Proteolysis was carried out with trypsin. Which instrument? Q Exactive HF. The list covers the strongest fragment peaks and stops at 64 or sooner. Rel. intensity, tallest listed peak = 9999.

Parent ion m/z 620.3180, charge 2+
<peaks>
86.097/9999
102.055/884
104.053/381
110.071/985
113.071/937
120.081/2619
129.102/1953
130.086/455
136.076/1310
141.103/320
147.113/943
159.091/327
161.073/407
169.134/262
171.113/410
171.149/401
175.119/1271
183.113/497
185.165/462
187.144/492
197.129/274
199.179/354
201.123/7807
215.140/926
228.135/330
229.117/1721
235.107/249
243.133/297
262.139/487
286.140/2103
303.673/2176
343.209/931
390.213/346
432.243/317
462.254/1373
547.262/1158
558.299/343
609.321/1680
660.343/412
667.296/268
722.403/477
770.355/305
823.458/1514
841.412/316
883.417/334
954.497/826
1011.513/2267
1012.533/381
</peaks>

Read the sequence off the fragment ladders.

Neutral mass 1238.621 Da (precursor m/z 620.3180, 2+).

The y-ion series, read from the C-terminus, with a start of 19.018 (water plus a proton):
y1 147.113: +128.095 = K
y2 262.139: +115.026 = D
y4 462.254: +200.115 = perhaps L/I + S, or T + V (order unknown)
y5 609.321: +147.067 = F
y6 722.403: +113.082 = L/I
y7 823.458: +101.055 = T
y8 954.497: +131.039 = M
y9 1011.513: +57.016 = G
From the last y ion to the whole peptide (MH+): 228.12 = perhaps D + L/I, or E + V (order unknown)

b series | from N-terminus | start H+ (1.007):
b2 229.117: +228.110 = perhaps D + L/I, or E + V, or M + P (order unknown)
b3 286.140: +57.023 = G

Combined: (228.110 Da)GMTLF(200.115 Da)DK. These steps give only the mass of each gap. Leu and Ile weigh the same, so both are written L.

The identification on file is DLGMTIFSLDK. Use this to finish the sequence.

228.110 = DL (calculated 228.111)
200.115 = SL (calculated 200.116)
Calculated mass 1238.622 Da; observed 1238.621 Da.

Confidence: very high
Fragment matches:
- immonium L/I, 86.097
- a_2, 201.123
- immonium F, 120.081
- y_9, 1011.513
- b_3, 286.140
- y_1-H2O, 129.102
- b_2, 229.117
- y_5, 609.321
- y_7, 823.458
- y_4, 462.254
- y_1, 147.113
- internal TI, 215.140
- y_8, 954.497
- internal TI-CO, 187.144
- y_2, 262.139
- y_6, 722.403
- y_1-NH3, 130.086
- internal LG, 171.113
- immonium M, 104.053
- internal TI-H2O, 197.129
- internal FS, 235.107